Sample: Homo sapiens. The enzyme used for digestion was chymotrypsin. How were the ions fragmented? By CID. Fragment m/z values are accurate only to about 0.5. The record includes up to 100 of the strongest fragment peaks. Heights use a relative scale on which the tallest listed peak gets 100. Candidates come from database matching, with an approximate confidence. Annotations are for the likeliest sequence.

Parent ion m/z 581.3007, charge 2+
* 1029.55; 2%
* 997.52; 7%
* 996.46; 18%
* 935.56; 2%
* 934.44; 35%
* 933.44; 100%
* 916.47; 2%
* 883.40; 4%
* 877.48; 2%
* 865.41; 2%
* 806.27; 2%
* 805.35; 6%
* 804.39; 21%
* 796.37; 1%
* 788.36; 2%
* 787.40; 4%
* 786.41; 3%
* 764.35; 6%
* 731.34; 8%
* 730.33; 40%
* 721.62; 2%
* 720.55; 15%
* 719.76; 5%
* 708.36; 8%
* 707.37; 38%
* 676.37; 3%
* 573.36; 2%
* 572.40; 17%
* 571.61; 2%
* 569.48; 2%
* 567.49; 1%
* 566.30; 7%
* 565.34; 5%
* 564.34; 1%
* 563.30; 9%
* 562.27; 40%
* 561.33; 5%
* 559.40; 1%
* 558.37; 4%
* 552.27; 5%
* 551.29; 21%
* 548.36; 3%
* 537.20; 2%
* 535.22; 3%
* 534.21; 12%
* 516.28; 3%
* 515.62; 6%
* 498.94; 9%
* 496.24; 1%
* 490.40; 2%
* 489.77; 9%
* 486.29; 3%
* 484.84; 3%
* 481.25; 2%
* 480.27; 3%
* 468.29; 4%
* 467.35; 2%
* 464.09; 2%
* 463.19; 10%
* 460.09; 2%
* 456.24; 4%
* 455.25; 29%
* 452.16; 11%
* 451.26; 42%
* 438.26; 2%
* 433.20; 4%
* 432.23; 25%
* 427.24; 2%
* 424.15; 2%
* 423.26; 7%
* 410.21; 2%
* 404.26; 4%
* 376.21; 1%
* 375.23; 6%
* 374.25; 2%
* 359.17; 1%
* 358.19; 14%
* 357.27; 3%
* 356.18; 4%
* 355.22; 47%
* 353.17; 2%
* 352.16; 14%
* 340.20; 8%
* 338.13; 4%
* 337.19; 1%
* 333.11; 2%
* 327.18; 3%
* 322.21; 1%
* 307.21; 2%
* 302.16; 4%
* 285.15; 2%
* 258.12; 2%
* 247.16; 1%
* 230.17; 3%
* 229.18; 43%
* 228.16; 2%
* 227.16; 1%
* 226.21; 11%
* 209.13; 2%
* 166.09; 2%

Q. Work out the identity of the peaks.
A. b2 at 228.16, y2 at 229.18, y3-18 at 340.20, y3 at 358.19, y3+i at 359.17, a4 at 404.26, b4 at 432.23, b4+i at 433.20, y4-18 at 468.29, y4 at 486.29, a5 at 551.29, b5-18 at 561.33, b5-17 at 562.27, b5-17+i at 563.30, y5-18 at 565.34, y5-17 at 566.30, y5-17+i at 567.49, precursor-18^2 at 572.40, b6 at 676.37, y6 at 730.33, y6+i at 731.34, b7-18 at 786.41, b7-17 at 787.40, b7-17+i at 788.36, b7 at 804.39, b7+i at 805.35, b8 at 933.44, y8 at 934.44, y8+i at 935.56

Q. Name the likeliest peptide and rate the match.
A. VQGFFPQEPL
How sure: 0.99
Not ruled out: none

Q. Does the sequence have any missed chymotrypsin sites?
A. Count: 1. Location: after F4.